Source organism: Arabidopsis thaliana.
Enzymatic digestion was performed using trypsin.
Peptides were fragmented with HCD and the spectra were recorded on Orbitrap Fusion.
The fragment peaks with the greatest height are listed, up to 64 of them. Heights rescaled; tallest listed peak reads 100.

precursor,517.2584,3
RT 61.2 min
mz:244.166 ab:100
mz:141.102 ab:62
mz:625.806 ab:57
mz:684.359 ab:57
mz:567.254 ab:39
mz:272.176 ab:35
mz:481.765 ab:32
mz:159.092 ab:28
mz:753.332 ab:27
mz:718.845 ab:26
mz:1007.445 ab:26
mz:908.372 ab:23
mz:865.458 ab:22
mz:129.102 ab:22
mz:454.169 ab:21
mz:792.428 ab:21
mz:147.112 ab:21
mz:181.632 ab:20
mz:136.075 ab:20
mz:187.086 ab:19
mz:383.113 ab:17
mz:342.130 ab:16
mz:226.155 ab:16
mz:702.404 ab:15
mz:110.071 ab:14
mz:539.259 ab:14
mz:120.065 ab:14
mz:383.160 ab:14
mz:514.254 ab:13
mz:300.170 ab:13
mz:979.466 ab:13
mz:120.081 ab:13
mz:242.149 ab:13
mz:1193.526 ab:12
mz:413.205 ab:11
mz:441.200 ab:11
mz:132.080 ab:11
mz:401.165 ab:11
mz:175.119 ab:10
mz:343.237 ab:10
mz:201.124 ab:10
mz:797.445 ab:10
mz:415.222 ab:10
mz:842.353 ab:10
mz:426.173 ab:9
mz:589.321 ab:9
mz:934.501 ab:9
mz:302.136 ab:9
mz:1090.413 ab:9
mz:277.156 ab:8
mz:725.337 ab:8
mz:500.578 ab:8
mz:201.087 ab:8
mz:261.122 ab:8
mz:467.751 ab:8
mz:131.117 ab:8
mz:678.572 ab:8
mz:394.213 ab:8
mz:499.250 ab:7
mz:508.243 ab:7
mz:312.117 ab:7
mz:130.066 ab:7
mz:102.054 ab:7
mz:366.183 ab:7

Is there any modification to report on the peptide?
None to report.

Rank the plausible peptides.
1. LWSNDHLPEDVPK	99%

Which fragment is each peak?
y2	244.166
y11^2	625.806
y6	684.359
a2	272.176
imm(W)	159.092
b6	753.332
y12^2	718.845
y1-18	129.102
internal-SNDH	454.169
y1	147.112
internal-PED	342.130
y2-18	226.155
imm(H)	110.071
b2	300.170
internal-PEDV	441.200
y3	343.237
y7	797.445
y8	934.501
a6	725.337
y8^2	467.751
imm(E)	102.054

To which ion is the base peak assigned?
The ion y2 accounts for m/z 244.166: the last 2 residues (PK), charge 1+.

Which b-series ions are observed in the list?
b2 and b6.

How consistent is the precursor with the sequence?
Since the calculated m/z is 517.2597, the error works out to -2.5 ppm.

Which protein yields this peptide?
Aldo-keto reductase family 4 member C8 (AKR4C8, O80944), residues 78 to 90 (not unique: other genes encoding it, 1).